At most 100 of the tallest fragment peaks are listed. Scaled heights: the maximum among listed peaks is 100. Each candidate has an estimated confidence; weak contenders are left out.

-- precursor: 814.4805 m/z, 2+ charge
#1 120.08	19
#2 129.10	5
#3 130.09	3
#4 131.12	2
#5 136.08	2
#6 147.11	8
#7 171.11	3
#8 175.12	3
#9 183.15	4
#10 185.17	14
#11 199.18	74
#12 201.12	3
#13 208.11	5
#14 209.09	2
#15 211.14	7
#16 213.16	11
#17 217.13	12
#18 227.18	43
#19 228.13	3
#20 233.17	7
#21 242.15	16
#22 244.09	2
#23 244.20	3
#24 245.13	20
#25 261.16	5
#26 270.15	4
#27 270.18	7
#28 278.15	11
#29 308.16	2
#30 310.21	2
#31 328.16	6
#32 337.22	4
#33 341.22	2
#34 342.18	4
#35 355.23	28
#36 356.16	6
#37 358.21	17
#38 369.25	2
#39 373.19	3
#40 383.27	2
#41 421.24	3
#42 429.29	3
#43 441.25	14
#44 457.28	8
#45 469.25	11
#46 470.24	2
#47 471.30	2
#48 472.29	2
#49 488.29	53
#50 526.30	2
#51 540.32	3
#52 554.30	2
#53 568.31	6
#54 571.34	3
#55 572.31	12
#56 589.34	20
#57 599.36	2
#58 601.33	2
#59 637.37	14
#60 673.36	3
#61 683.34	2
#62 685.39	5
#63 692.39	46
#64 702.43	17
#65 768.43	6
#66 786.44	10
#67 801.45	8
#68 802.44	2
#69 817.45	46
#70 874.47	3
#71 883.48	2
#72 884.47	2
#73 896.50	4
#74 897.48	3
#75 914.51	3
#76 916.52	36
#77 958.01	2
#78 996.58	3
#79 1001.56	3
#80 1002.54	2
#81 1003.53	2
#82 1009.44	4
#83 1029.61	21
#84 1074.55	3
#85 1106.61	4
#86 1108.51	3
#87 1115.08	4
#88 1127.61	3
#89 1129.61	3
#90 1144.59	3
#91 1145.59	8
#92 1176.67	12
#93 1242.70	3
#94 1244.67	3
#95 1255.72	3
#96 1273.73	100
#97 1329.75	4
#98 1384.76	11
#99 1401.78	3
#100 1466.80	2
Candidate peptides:
#1 IIQPFLVDITPLMK - 99%
Calculated mass: 1626.9419 Da | Intensity explained: 76% | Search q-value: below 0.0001 | Protein: PAS domain-containing protein (GPY51_03145, A0A6L9JIX3) | Location: 110-123 | Organism: Photorhabdus laumondii | Measured neutral mass: 1626.946 Da | Residues whose order the peaks leave open: P11-L12
Marked peaks:
1273.73 → y11
199.18 → a2
488.29 → y4
817.45 → y7
692.39 → y12-H2O++
227.18 → b2
916.52 → y8
355.23 → b3
1029.61 → y9
245.13 → internal-PF
589.34 → y5
120.08 → immonium F
358.21 → internal-PFL
702.43 → y6
242.15 → internal-IQ
185.17 → internal-LV-CO
637.37 → y11++
1176.67 → y10
217.13 → internal-PF-CO
572.31 → y5-NH3
213.16 → internal-LV
278.15 → y2
1384.76 → y12-NH3
457.28 → internal-PFLV
147.11 → y1
211.14 → internal-PL
233.17 → internal-FL-CO
685.39 → y6-NH3
261.16 → internal-FL
129.10 → y1-H2O
183.15 → internal-PL-CO
337.22 → b3-H2O
342.18 → internal-PLM
130.09 → y1-NH3
373.19 → internal-QPF
1255.72 → y11-H2O
1401.78 → y12
599.36 → b5

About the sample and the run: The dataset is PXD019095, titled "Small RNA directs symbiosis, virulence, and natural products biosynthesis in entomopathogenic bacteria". The analysed material came from Photorhabdus laumondii. The digesting enzyme was trypsin. Acquisition was done on Q Exactive.